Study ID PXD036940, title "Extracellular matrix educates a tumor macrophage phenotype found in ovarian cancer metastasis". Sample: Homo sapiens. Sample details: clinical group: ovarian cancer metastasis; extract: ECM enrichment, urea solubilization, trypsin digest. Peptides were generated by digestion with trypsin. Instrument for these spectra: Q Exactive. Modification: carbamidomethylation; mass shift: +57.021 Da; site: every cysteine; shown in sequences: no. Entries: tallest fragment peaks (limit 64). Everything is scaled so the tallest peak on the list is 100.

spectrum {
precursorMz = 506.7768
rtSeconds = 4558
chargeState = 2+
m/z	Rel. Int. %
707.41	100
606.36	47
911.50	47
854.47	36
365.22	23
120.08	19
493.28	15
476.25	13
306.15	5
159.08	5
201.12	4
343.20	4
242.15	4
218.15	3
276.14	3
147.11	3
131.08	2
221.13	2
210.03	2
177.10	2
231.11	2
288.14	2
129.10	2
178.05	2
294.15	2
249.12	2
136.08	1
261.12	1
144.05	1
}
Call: TGFTLQFAK (99%)
Mods: none
Calculated mass: 1011.5389 Da
From protein: Platelet glycoprotein 4 (CD36, P16671)
Protein positions: 377-385
Fragment annotation: 707.41 = y_6, 606.36 = y_5, 911.50 = y_8, 854.47 = y_7, 365.22 = y_3, 120.08 = imm(F), 493.28 = y_4, 476.25 = y_4-NH3, 306.15 = b_3, 159.08 = b_2, 201.12 = y_2-NH3, 343.20 = internal TLQ, 242.15 = internal LQ, 218.15 = y_2, 276.14 = internal QF, 147.11 = y_1, 131.08 = a_2, 221.13 = internal FT-CO, 231.11 = internal FT-H2O, 288.14 = b_3-H2O, 129.10 = y_1-H2O, 249.12 = internal FT